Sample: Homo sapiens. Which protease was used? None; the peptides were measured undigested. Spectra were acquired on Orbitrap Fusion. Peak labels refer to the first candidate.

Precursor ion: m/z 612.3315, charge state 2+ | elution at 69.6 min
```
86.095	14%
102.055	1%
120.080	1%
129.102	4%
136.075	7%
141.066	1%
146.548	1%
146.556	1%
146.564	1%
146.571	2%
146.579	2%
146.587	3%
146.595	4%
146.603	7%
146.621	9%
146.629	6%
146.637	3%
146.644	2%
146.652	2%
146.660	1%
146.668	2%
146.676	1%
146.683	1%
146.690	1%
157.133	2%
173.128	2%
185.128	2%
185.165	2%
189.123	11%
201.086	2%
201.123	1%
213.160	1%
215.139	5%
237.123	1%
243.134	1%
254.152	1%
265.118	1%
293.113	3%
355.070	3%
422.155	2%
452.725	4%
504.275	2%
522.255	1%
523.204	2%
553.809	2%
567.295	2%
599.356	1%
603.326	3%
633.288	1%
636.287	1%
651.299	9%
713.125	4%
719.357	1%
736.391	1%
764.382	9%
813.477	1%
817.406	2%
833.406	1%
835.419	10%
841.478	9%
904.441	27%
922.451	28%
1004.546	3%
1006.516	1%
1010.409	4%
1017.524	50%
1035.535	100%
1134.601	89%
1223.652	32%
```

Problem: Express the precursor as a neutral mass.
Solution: That works out to 1222.648 Da: (m/z − 1.00728) × 2.

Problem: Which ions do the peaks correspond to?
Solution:
189.123	y2 +VA
522.255	b4
651.299	b5 +E
764.382	b6 +I
835.419	b7 +A
922.451	b8 +S
1035.535	b9 +L
1134.601	b10 +V
633.288	b5-H2O
817.406	b7-H2O
904.441	b8-H2O
452.725	b8-H2O^2
1017.524	b9-H2O
736.391	a6
603.326	parent-H2O^2
1223.652	parent
157.133	int(IA-CO)
173.128	int(SL-CO)
185.128	int(IA)
185.165	int(LV-CO)
201.123	int(SL)
213.160	int(LV)
215.139	int(EI-CO)
237.123	int(TY-CO)
243.134	int(EI)
265.118	int(TY)
293.113	int(YE)
422.155	int(YEE)
523.204	int(TYEE)
86.095	L/I immonium
102.055	E immonium
136.075	Y immonium

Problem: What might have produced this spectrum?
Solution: {"KTYEEIASLVA": "confident"}